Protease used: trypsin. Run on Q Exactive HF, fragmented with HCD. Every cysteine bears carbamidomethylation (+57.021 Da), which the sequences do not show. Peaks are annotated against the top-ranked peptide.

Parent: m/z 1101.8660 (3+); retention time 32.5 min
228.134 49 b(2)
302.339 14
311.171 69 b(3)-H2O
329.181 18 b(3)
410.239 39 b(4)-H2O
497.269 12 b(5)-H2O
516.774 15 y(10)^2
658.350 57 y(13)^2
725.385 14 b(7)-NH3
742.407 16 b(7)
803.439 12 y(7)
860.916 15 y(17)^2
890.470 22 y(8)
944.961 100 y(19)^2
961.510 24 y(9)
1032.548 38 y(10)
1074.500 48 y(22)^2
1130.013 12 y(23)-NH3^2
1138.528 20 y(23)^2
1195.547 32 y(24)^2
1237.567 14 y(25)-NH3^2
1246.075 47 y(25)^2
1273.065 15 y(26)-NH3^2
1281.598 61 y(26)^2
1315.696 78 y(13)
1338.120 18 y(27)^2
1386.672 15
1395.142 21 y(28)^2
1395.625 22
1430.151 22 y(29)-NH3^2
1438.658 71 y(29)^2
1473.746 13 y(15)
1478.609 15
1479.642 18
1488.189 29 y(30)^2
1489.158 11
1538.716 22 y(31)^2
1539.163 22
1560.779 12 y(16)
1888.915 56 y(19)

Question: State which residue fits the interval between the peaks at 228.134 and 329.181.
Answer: The gap amounts to 101.047; the matching residue is threonine (T) at residue mass 101.048.

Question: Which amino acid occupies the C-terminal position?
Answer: K, lysine.

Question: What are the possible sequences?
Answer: NLTVSNLATNQGSDPACSSAPSVAASTTNRPSK [99%]

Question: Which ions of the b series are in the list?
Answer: b2, b3 and b7.

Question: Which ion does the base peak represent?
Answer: The identity of the m/z 944.961 peak is y(19)^2: the last 19 residues (PACSSAPSVAASTTNRPSK), charge 2+.

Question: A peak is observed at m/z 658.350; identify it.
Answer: m/z 658.350 is assigned as y(13)^2, that is, the last 13 residues (PSVAASTTNRPSK), charge 2+.